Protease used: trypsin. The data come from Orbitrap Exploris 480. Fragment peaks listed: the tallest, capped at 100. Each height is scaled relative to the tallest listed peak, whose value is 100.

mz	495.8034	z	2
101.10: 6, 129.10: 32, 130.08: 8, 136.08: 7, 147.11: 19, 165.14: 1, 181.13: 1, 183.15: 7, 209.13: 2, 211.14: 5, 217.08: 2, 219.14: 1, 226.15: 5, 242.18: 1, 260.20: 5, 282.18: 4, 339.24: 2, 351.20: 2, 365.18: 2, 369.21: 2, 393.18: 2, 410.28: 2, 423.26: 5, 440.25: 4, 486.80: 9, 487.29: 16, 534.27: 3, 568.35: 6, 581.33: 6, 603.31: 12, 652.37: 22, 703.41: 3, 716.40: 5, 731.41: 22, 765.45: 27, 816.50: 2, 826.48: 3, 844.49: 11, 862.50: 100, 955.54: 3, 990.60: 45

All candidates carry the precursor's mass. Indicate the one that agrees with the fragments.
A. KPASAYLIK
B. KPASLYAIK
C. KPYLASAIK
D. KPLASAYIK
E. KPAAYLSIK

D (KPLASAYIK). Matches (b and y ions) = 7 for A, 7 for B, 7 for C, 13 for D and 7 for E.

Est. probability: 99%
Assignments: y8 = 862.50 | p = 990.60 | y1-H2O = 129.10 | y7 = 765.45 | y6 = 652.37 | b7 = 731.41 | y1 = 147.11 | p-NH3^2+ = 487.29 | PLASAY internal = 603.31 | b8 = 844.49 | p-H2O^2+ = 486.80 | PL-CO internal = 183.15 | Imm-Y = 136.08 | b6 = 568.35 | y5 = 581.33 | y2 = 260.20 | y3 = 423.26 | PL internal = 211.14 | b2 = 226.15 | PLA internal = 282.18 | PLASA internal = 440.25 | b8-H2O = 826.48 | a7 = 703.41 | a8 = 816.50 | b2-NH3 = 209.13 | b3 = 339.24 | ASAY internal = 393.18 | PLAS internal = 369.21 | b4 = 410.28 | y2-H2O = 242.18